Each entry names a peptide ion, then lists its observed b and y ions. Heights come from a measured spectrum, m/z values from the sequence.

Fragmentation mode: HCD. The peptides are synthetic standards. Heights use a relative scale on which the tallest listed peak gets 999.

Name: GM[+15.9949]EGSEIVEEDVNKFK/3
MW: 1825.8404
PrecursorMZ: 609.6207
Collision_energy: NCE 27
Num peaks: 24
205.064 350 b2
294.181 50 y2
318.197 20 y5++
334.107 80 b3
375.711 20 y6++
391.128 10 b4
422.276 20 y3
440.232 40 y7++
504.753 60 y8++
536.319 50 y4
554.288 110 y9++
607.203 20 b6
610.830 90 y10++
635.388 50 y5
675.351 80 y11++
718.867 110 y12++
720.287 40 b7
747.378 539 y13++
750.414 70 y6
811.899 999 y14++
879.457 100 y7
1008.500 180 y8
1107.568 120 y9
1220.652 20 y10

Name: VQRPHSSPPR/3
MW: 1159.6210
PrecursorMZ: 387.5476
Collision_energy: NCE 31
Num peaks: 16
175.119 330 y1
185.116 40 y3++
228.134 30 b2
272.172 140 y2
309.677 120 b5++
340.677 40 y6++
353.193 40 b6++
369.224 390 y3
384.235 90 b3
389.204 40 y7++
456.257 300 y4
467.254 350 y8++
531.284 999 y9++
543.289 490 y5
618.347 130 b5
777.400 280 y7

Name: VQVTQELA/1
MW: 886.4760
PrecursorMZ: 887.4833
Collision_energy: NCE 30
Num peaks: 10
203.139 40 y2
228.134 999 b2
327.203 340 b3
332.182 40 y3
428.250 140 b4
460.240 70 y4
556.309 110 b5
561.288 50 y5
685.352 230 b6
798.436 70 b7

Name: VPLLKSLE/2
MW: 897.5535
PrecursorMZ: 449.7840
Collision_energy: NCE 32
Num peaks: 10
148.060 140 y1
197.128 90 b2
261.145 20 y2
310.213 20 b3
348.177 20 y3
400.250 999 y7++
476.271 210 y4
589.356 440 y5
702.440 330 y6
799.492 160 y7

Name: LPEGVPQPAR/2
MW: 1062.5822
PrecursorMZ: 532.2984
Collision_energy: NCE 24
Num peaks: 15
175.119 20 y1
211.144 100 b2
284.664 40 y5++
340.187 70 b3
343.209 60 y3
397.208 40 b4
471.267 10 y4
475.756 999 y9++
496.277 380 b5
568.320 869 y5
667.389 20 y6
721.388 20 b7
724.410 160 y7
853.453 180 y8
950.505 40 y9

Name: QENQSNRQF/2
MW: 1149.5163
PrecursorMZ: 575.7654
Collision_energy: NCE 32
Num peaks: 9
166.086 250 y1
258.108 190 b2
372.151 300 b3
450.246 170 y3
493.226 210 b8++
564.289 410 y4
651.321 999 y5
779.379 370 y6
893.422 849 y7

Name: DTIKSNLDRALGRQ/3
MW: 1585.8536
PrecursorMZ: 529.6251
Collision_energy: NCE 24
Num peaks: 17
147.076 190 y1
217.082 180 b2
330.166 40 b3
350.714 280 y6++
360.199 40 y3
464.770 20 y8++
473.283 20 y4
521.791 130 y9++
522.278 130 b9++
544.320 40 y5
557.796 30 b10++
565.307 899 y10++
614.338 20 b11++
629.355 999 y11++
685.897 360 y12++
720.900 60 b13++
887.447 50 b8

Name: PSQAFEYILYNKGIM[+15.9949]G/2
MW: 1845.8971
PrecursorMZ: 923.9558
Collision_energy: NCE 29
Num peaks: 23
185.092 130 b2
223.075 470 y2
313.151 629 b3
384.188 769 b4
393.180 100 y4
521.275 370 y5
531.256 410 b5
635.318 609 y6
660.299 340 b6
756.380 180 b13++
798.381 759 y7
812.922 110 b14++
823.362 519 b7
886.440 80 b15++
911.466 999 y8
936.446 410 b8
1024.550 430 y9
1049.530 200 b9
1187.613 480 y10
1316.656 420 y11
1463.724 350 y12
1534.761 160 y13
1624.837 100 b14

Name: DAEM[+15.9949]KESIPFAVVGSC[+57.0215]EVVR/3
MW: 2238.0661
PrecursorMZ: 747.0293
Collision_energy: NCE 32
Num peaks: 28
175.119 150 y1
187.071 40 b2
274.187 60 y2
316.114 30 b3
373.256 40 y3
375.184 20 y6++
453.229 70 y8++
460.705 20 b8++
463.149 40 b4
502.298 40 y4
509.232 130 b9++
582.766 60 b10++
591.244 20 b5
618.284 120 b11++
660.342 40 y12++
662.329 90 y5
720.287 40 b6
749.361 210 y6
806.383 999 y7
905.451 500 y8
920.403 230 b8
1004.519 140 y9
1075.556 80 y10
1164.524 20 b10
1222.625 30 y11
1235.561 70 b11
1319.678 10 y12
1334.630 20 b12

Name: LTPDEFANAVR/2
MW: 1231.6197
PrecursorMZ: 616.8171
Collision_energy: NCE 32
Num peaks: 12
175.119 90 y1
215.139 150 b2
274.187 30 y2
345.224 40 y3
459.267 120 y4
509.751 999 y9++
530.305 270 y5
560.275 60 y10++
677.373 300 y6
806.416 340 y7
921.442 380 y8
1018.495 480 y9

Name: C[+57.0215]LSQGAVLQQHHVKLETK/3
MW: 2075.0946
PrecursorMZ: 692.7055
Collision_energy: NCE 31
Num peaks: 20
147.113 97 y1
248.160 161 y2
274.122 403 b2
361.154 193 b3
377.203 32 y3
489.213 16 b4
490.287 113 y4
618.382 97 y5
680.888 129 y11++
730.423 145 y12++
765.941 113 y13++
794.452 483 y14++
850.457 193 b15++
854.509 129 y7
858.481 97 y15++
901.997 999 y16++
958.539 64 y17++
991.568 32 y8
1247.686 32 y10
1360.770 32 y11